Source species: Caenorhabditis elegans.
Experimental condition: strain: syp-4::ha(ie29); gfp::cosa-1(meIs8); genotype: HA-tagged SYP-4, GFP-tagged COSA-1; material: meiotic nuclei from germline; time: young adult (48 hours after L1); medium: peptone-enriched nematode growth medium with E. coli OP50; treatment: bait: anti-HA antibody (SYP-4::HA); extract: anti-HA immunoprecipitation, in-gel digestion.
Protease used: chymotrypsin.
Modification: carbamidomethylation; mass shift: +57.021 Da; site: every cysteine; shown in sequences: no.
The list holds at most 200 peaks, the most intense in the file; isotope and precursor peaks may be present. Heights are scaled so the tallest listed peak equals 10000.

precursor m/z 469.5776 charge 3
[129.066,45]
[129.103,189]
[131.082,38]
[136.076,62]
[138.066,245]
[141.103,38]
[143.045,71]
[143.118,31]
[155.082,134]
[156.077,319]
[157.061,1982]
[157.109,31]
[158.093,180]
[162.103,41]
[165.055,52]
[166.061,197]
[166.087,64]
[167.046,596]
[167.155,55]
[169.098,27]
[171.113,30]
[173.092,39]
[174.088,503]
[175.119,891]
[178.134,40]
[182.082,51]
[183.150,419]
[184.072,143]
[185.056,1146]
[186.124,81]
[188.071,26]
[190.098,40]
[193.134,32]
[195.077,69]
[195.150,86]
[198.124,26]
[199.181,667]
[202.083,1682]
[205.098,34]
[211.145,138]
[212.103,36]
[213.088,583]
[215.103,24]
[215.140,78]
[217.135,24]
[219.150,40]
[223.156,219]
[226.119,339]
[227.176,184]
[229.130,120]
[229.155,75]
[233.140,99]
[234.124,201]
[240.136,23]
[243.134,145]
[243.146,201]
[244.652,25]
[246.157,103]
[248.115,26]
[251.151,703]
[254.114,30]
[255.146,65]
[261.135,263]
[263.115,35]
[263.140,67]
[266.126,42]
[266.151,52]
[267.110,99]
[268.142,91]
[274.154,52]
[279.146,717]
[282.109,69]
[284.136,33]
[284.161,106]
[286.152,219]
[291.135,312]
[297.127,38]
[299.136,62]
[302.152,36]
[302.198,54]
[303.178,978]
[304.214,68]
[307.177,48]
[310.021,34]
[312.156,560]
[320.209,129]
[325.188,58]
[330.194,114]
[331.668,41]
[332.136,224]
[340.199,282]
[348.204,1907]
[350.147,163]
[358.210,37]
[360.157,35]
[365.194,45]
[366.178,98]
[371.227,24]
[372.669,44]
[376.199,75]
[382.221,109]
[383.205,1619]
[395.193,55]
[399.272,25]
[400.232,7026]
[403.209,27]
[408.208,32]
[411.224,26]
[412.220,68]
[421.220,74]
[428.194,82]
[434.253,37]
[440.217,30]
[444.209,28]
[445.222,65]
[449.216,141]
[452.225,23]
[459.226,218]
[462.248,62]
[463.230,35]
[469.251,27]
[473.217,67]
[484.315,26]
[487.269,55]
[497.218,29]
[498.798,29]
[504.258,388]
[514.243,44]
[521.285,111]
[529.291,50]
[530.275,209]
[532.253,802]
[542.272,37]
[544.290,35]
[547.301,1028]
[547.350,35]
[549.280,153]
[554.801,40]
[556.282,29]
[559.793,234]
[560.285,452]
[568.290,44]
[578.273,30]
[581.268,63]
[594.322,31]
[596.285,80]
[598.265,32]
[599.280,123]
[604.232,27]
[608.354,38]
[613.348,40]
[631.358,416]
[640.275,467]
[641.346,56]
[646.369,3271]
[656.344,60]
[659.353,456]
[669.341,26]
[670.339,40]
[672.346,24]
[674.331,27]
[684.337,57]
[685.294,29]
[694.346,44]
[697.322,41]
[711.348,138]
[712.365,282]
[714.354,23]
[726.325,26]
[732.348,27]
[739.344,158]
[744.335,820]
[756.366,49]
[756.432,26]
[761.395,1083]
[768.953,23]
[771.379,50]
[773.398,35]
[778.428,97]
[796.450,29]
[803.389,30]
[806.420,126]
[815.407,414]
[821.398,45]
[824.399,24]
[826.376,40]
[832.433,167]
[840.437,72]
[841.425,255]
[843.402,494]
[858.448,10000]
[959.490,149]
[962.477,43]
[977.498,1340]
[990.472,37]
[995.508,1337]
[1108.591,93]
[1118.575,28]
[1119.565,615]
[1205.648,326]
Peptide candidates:
1) SNPLHPDVFPGAR	high
Modified residues: none
Elemental formula: C63H95N19O18
Precursor mass error: +0.5 ppm
Intensity explained: 74%
Bond coverage: 11 of 12
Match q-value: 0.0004
Protein match: Sphingosine-1-phosphate lyase (spl-1, Q9Y194)
Position in protein: 165-177
Organism: Caenorhabditis elegans
Observed mass: 1405.711 Da
Specificity: one end was not made by the enzyme
Residues whose order the peaks leave open: S1-N2
Peak annotations: 858.448 y(8), 400.232 y(4), 646.369 y(6), 348.204 PLH internal, 202.083 b(2), 383.205 y(4)-17, 977.498 y(9)-18, 995.508 y(9), 185.056 b(2)-17, 761.395 y(7), 547.301 y(5), 303.178 y(3), 175.119 y(1), 744.335 b(7)-17, 532.253 b(5)-17, 251.151 LH internal, 213.088 PD internal, 312.156 PDV internal, 174.088 a(2), 843.402 b(8)-17, 659.353 PLHPDV internal, 560.285 PLHPD internal, 183.150 PL-28 internal, 226.119 PGA internal, 1205.648 y(11), 841.425 y(8)-17, 223.156 LH-28 internal, 286.152 y(3)-17, 459.226 PDVF internal, 530.275 y(5)-17, 158.093 y(1)-17, 350.147 HPD internal, 549.280 b(5), 184.072 b(2)-18, 449.216 HPDV internal, 211.145 PL internal, 155.082 PG internal, 229.130 y(2)-17, 521.285 a(5), 382.221 y(4)-18, 246.157 y(2), 1108.591 y(10), 840.437 y(8)-18, 282.109 b(3)-17, 412.220 b(4), 299.136 b(3), 462.248 NPLH internal, 325.188 NPL internal, 395.193 b(4)-17, 274.154 y(5)^2+, 129.066 GA internal, 372.669 b(7)-17^2+, 554.801 y(10)^2+, 990.472 b(9)-17, 212.103 NP internal, 302.152 FPG internal, 463.230 LHPD internal, 594.322 y(11)-18^2+, 157.109 y(1)-18, 556.282 PDVFP internal, 215.103 DV internal